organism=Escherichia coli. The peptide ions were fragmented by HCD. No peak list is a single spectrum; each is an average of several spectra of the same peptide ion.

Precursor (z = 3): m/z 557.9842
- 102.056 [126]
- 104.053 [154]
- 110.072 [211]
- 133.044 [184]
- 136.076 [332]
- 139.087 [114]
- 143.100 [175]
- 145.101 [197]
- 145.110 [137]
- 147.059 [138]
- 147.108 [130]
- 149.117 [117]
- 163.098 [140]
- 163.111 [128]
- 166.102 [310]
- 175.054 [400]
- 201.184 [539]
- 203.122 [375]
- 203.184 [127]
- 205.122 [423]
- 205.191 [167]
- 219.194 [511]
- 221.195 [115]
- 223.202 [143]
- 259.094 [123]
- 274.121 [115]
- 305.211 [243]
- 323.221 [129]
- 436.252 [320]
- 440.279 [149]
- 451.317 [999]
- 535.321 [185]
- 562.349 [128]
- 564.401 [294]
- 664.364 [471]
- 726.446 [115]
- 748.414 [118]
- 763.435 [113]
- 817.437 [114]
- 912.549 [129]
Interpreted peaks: 451.317 (y1) | 564.401 (y2) | 436.252 (b1) | 535.321 (b2) | 664.364 (b3) | 763.435 (b4) | 102.056 (immonium E) | 104.053 (immonium M) | 133.044 (immonium C(cam)) | 305.211 (cleaved tag)
Interpretation: (itraq8)-MVEVNAC(cam)LK(itraq8)
Confidence in the match: 0.99
Also possible: none in contention
Modifications: an iTRAQ 8-plex tag on the N-terminus, carbamidomethylation on C7 and an iTRAQ 8-plex tag on K9
Theoretical neutral mass: 1670.9309 Da